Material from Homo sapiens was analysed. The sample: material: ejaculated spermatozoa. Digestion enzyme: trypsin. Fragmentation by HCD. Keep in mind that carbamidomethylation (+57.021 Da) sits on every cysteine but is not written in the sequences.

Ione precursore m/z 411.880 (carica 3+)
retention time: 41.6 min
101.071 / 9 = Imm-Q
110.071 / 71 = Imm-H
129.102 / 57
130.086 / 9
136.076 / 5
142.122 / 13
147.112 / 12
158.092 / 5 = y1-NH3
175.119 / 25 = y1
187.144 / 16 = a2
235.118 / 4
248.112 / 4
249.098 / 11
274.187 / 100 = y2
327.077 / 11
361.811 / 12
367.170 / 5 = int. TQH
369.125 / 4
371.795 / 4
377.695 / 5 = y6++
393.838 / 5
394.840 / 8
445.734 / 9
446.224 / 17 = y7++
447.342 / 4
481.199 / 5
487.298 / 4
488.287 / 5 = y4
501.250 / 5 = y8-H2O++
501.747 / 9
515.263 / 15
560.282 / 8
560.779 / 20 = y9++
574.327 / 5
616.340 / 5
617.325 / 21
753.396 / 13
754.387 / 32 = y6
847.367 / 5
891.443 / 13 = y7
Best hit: LTQHHEVN(deam)VR (high)
Mods: deamidation on N8 | Calculated monoisotopic mass: 1232.6262 Da | Organism: Homo sapiens | Neutral mass: 1232.618 Da